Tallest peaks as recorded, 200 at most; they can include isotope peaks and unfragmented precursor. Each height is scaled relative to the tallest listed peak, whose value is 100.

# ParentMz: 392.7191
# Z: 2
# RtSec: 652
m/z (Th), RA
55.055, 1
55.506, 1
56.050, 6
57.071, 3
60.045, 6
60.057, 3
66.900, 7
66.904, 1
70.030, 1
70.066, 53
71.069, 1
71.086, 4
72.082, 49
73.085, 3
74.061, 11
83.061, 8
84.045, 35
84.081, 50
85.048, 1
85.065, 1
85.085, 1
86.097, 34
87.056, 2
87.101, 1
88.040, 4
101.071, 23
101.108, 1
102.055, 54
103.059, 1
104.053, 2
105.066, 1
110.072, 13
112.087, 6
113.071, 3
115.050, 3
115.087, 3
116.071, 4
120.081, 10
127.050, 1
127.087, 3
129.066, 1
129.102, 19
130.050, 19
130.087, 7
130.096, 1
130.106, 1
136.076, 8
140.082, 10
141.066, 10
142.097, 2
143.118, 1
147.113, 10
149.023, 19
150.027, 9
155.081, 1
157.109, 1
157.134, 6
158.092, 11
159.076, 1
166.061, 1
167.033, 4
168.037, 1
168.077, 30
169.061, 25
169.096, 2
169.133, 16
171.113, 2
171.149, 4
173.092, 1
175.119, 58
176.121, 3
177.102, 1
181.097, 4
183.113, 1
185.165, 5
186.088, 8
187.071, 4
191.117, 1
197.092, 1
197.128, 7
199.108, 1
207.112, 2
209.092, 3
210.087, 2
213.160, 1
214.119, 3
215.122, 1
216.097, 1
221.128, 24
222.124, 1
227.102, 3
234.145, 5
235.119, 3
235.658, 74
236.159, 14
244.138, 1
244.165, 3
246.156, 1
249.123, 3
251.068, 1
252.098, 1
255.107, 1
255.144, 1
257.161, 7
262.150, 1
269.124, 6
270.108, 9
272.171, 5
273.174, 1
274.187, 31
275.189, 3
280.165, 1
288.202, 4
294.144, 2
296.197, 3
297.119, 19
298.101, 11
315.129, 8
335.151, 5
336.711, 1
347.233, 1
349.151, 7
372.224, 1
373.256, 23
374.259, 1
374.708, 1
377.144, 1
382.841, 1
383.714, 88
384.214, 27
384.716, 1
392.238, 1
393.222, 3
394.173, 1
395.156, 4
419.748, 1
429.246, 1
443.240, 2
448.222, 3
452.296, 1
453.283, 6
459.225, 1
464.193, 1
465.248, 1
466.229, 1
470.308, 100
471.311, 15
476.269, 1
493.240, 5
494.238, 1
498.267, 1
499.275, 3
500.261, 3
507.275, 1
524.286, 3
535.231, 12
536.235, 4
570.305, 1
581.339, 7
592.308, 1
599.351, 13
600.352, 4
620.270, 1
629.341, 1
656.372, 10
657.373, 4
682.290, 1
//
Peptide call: QGEPVVR
Conf.: almost certain
Elemental formula: C33H57N11O11; Theoretical neutral mass: 783.4239 Da; Protein: thymidine phosphorylase (pdp, Q1D0H5); Residues: 390-396; Neutral mass: 783.424 Da; Order not shown by the fragments: none
Annotation:
| m/z | ion |
|---|---|
| 175.119 | y1 +R |
| 274.187 | y2 +V |
| 373.256 | y3 +V |
| 470.308 | y4 +P |
| 235.658 | y4 2+ |
| 599.351 | y5 +E |
| 656.372 | y6 +G |
| 186.088 | b2 +QG |
| 315.129 | b3 +E |
| 157.109 | y1-H2O |
| 257.161 | y2-NH3 |
| 452.296 | y4-H2O |
| 453.283 | y4-NH3 |
| 581.339 | y5-H2O |
| 168.077 | b2-H2O |
| 169.061 | b2-NH3 |
| 297.119 | b3-H2O |
| 298.101 | b3-NH3 |
| 395.156 | b4-NH3 |
| 493.240 | b5-H2O |
| 592.308 | b6-H2O |
| 101.071 | a1 |
| 158.092 | a2 |
| 383.714 | prec-H2O 2+ |
| 159.076 | internal GE-CO |
| 169.133 | internal PV-CO |
| 187.071 | internal GE |
| 197.128 | internal PV |
| 199.108 | internal EP-CO |
| 209.092 | internal EP-H2O |
| 227.102 | internal EP |
| 296.197 | internal PVV |
| 70.066 | P immonium |
| 72.082 | V immonium |
| 84.045 | E-H2O immonium |
| 102.055 | E immonium |
| 112.087 | R-NH3 immonium |
| 71.069 | P immonium 13C |
| 73.085 | V immonium 13C |
| 85.048 | E-H2O immonium 13C |
| 103.059 | E immonium 13C |
| 176.121 | y1 13C |
| 236.159 | y4 2+ 13C |
| 275.189 | y2 13C |
| 374.259 | y3 13C |
| 384.214 | prec-H2O 2+ 13C |
| 384.716 | prec-H2O 2+ 13C2 |
| 471.311 | y4 13C |
| 600.352 | y5 13C |
| 657.373 | y6 13C |

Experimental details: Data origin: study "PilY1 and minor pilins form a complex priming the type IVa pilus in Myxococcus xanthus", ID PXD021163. The sample comes from Myxococcus xanthus DK 1622. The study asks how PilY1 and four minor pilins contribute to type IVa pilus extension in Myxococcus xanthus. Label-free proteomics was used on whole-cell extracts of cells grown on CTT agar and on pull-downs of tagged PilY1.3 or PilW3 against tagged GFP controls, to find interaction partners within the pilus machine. Conditions of this sample: strain: DK1622 derivative. The digest was prepared with trypsin. These spectra were measured on Q Exactive.